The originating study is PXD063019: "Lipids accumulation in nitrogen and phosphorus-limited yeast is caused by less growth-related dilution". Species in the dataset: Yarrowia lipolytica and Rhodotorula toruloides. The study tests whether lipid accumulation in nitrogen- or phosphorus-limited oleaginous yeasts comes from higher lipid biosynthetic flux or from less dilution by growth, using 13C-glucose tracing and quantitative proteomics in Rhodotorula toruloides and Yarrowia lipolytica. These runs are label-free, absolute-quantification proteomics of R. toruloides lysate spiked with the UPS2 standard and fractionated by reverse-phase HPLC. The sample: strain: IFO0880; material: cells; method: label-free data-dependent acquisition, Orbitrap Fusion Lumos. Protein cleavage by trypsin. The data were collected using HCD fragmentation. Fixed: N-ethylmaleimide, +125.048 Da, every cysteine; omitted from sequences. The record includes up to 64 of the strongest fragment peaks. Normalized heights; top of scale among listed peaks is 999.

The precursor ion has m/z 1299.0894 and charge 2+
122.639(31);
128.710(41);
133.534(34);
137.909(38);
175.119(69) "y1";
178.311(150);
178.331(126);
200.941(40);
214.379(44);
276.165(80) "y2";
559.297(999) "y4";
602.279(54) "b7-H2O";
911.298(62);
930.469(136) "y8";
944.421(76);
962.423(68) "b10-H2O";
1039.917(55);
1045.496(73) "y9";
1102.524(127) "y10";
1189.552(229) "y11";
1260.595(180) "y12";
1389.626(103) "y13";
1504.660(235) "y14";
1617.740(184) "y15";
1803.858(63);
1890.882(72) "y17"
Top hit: SSVASSTSSWLDEASGDGTNVPWTR (0.99)
Modified residues: none; Calculated monoisotopic mass: 2596.1678 Da; Neutral mass: 2596.164 Da